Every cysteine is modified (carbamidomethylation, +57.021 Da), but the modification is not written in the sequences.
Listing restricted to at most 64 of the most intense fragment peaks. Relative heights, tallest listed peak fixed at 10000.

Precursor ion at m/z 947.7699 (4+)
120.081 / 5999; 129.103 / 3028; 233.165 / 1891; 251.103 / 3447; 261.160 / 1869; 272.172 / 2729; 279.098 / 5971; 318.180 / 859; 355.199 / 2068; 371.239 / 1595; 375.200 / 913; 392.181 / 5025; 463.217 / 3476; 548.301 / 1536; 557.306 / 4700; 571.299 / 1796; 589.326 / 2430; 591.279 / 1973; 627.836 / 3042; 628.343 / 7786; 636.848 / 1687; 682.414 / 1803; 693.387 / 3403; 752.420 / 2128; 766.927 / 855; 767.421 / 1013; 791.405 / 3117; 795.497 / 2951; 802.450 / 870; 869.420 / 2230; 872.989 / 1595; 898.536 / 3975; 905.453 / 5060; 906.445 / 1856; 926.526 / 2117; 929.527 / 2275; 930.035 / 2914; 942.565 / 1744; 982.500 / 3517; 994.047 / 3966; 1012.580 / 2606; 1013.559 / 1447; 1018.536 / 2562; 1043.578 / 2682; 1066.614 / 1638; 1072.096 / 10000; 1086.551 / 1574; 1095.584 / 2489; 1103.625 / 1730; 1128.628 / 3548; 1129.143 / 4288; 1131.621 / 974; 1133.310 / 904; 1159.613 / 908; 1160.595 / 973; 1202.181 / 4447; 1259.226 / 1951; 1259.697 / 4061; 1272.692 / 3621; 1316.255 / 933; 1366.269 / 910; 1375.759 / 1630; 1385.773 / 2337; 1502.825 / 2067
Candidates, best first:
#1 DYLAQPEKITLIFLGVELEIKDKLLNYAGEVPR	very likely, 90%
Calculated mass: 3787.0812 Da
Mass error: -8.1 ppm
Share of listed intensity explained: 71%
Protein match: NAD-capped RNA hydrolase NUDT12 (NUDT12, Q9BQG2)
Matched peaks:
120.081	F immonium
233.165	internal IF-28
251.103	a(2)
261.160	internal IF
272.172	y(2)
279.098	b(2)
318.180	internal FLG
355.199	internal PEK
371.239	y(3)
392.181	b(3)
463.217	b(4)
557.306	y(5)
571.299	b(10)-18^2+
591.279	b(5)
627.836	b(11)-18^2+
628.343	y(6)
636.848	b(11)^2+
682.414	internal PEKITL
693.387	b(12)^2+
766.927	b(13)^2+
791.405	y(7)
872.989	y(15)^2+
905.453	y(8)
929.527	y(16)^2+
930.035	y(16)^2+ iso1
994.047	y(17)^2+
1013.559	b(18)-18^2+
1018.536	y(9)
1043.578	y(18)^2+
1066.614	y(28)^3+
1072.096	y(19)^2+
1128.628	y(20)^2+
1131.621	y(10)
1159.613	b(10)
1202.181	y(21)^2+
1259.697	y(11)
1272.692	b(11)
1385.773	b(12)
1502.825	y(13)

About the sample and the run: The sample originates from Homo sapiens. Proteins were digested with trypsin. Fragmentation: HCD.